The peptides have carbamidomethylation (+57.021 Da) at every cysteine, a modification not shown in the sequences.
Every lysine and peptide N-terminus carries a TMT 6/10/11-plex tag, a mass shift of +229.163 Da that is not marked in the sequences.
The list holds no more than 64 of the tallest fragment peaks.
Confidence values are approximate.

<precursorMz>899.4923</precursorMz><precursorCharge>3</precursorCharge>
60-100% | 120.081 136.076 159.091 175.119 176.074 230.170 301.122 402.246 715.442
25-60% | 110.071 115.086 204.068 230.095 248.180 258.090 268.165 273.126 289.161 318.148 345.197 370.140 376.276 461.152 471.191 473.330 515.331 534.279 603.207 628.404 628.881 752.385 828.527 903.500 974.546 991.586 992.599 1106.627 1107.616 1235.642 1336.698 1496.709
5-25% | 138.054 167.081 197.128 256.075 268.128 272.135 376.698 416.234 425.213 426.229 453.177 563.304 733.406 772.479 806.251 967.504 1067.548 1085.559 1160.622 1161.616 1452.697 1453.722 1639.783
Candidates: {"HDGNVVFSPLGLAWAMAALTLGAR": "probable, 90%"}
Mods: only the fixed ones
Elemental formula: C120[13C]4H195N32[15N]O32S
Monoisotopic mass: 2695.4471 Da
Explained intensity: 30%
Backbone bonds with an ion: 9 of 23
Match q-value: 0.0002
From protein: SERPINA10 protein (SERPINA10, A5PJ69)
Residues: 96-119
Protein's organism: Bos taurus
Observed mass: 2695.455 Da
Stretches of unproven order: H1-V5, F7-S8, P9-L12, A17-A23
Interpreted peaks: imm. H 110.07; imm. F 120.08; imm. W 159.09; y1 175.12; cleaved tag 230.17; PLG internal 268.17; b5++ 376.70; b6++ 426.23; b8-H2O++ 534.28; b12++ 733.41; b5 752.39; y8 772.48; y9 903.50; y10 974.55; b8-H2O 1067.55; b8 1085.56; y11 1160.62; y11 isotope 1161.62

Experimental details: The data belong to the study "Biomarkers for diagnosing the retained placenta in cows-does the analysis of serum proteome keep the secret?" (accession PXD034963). The sample originates from Bos taurus. Proteins were subjected to digestion with trypsin. The peptides were measured on Q Exactive.